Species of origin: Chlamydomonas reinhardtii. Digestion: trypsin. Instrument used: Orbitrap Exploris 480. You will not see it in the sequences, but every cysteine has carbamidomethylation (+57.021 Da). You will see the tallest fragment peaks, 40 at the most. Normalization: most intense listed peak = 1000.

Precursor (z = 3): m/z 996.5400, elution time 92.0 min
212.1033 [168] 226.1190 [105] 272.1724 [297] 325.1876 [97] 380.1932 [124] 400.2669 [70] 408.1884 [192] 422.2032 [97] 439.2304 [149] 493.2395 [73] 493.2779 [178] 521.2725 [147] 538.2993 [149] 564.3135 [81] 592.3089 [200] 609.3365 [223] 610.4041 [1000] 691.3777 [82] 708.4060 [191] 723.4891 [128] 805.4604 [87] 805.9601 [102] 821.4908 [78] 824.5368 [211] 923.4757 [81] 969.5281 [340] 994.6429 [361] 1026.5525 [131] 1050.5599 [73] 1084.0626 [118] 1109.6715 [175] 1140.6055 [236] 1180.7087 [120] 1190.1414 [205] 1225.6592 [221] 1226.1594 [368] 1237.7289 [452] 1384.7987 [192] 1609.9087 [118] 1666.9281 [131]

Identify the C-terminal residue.
Arginine, symbol R.

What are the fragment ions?
y2 = 272.1724, y3 = 400.2669, y5 = 610.4041, y6 = 723.4891, y7 = 824.5368, y9 = 994.6429, y10 = 1109.6715, y11 = 1180.7087, y12 = 1237.7289, y13 = 1384.7987, y15 = 1609.9087, y15²⁺ = 805.4604, y16 = 1666.9281, y19²⁺ = 969.5281, y20²⁺ = 1026.5525, y21²⁺ = 1084.0626, y22²⁺ = 1140.6055, y23²⁺ = 1190.1414, y24²⁺ = 1225.6592, b6 = 538.2993, b7 = 609.3365, b8 = 708.4060, b9 = 821.4908, b11 = 1050.5599, b5-NH3 = 408.1884, b6-NH3 = 521.2725, b7-NH3 = 592.3089, b8-NH3 = 691.3777, int. PN = 212.1033, int. PQ = 226.1190, int. PNL = 325.1876, y15²⁺ isotope = 805.9601, y24²⁺ isotope = 1226.1594

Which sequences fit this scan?
VGGPNLAVIDNPSSGPQFGADGLTIPLKPR, probability 0.99

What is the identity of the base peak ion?
m/z 610.4041 is assigned as y5, that is, the last 5 residues (PLKPR), charge 1+.

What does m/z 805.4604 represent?
The ion at m/z 805.4604 is y15²⁺, corresponding to the last 15 residues (PQFGADGLTIPLKPR), charge 2+.